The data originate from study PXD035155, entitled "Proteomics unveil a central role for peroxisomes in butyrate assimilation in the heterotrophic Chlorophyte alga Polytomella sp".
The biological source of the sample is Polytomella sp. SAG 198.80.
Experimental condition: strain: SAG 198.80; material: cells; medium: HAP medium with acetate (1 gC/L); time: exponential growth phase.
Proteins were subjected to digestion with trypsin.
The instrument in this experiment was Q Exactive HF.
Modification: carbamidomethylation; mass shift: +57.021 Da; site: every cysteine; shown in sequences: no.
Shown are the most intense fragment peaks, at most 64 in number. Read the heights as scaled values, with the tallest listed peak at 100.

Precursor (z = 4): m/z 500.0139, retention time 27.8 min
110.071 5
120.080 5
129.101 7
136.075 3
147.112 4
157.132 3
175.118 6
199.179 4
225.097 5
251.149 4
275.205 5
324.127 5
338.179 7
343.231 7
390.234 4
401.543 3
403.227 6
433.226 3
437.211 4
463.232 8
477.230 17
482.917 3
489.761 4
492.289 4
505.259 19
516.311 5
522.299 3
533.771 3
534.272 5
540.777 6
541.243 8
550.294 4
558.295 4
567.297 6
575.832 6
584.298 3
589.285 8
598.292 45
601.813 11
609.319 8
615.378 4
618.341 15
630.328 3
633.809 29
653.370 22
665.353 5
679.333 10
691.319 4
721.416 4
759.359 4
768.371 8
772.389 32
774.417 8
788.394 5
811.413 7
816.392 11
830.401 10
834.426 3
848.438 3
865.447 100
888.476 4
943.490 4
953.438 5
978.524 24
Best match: ADHLLEHHLEALLDDKK (very high, 99%)
Mods: none; Calculated monoisotopic mass: 1996.0378 Da; Share of listed intensity explained: 34%; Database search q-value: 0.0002; Source protein: glycine--tRNA ligase (PPAR00522_LOCUS5943, A0A7S0YAM2); Location: 170-186; Observed mass: 1996.026 Da; Order taken from the database: A1-H3
Fragment matches: 110.071 (H immonium) | 129.101 (y1-H2O) | 147.112 (y1) | 275.205 (y2) | 324.127 (b3) | 390.234 (y3) | 437.211 (b4) | 477.230 (b8 2+) | 505.259 (y4) | 522.299 (a5) | 533.771 (b9 2+) | 550.294 (b5) | 589.285 (b10-H2O 2+) | 598.292 (b10 2+) | 618.341 (y5) | 633.809 (b11 2+) | 679.333 (b6) | 788.394 (a7) | 816.392 (b7)